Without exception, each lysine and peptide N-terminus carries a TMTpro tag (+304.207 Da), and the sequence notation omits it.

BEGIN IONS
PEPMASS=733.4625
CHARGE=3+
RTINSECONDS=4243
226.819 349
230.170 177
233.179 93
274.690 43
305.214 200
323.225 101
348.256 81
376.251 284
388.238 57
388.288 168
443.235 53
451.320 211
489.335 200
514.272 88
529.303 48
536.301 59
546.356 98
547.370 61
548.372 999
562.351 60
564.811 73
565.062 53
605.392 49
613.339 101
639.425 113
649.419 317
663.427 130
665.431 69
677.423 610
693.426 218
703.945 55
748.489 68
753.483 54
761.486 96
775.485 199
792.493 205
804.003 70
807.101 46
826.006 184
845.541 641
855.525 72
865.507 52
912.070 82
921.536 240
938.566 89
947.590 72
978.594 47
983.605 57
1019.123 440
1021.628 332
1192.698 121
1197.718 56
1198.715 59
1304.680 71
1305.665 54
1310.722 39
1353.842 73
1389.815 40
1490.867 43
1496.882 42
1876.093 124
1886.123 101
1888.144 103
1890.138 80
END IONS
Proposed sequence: ALGFVEKPVTPK - 99%
Mods: only the fixed ones | Elemental formula: C85[13C]21H175N17[15N]6O25 | Calculated mass: 2197.3656 Da | Error: +0.0 ppm | Share of listed intensity explained: 58% | Taxon: Bdellovibrio bacteriovorus | Observed mass: 2197.366 Da
Assignments: y2^2 274.690; tag ion 305.214; a1 348.256; b1 376.251; y1 451.320; b2 489.335; b3 546.356; y2 548.372; EK internal 562.351; y6^2 639.425; y3 649.419; a4 665.431; b7^2 677.423; b4 693.426; y7^2 703.945; y4 748.489; y8^2 753.483; b9^2 775.485; b5 792.493; b10^2 826.006; y5 845.541; y10^2 855.525; y11^2 912.070; b6 921.536; b7 1353.842

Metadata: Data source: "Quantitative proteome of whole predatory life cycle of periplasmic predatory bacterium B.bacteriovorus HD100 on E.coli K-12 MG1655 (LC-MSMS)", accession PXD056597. Source organism: Bdellovibrio bacteriovorus HD100. Sample conditions: strain: HD100 and K-12 MG1655; material: cell pellet; genotype: wild type; medium: Ca/HEPES buffer. Proteolytic enzyme: trypsin. Instrument for these spectra: Orbitrap Fusion Lumos.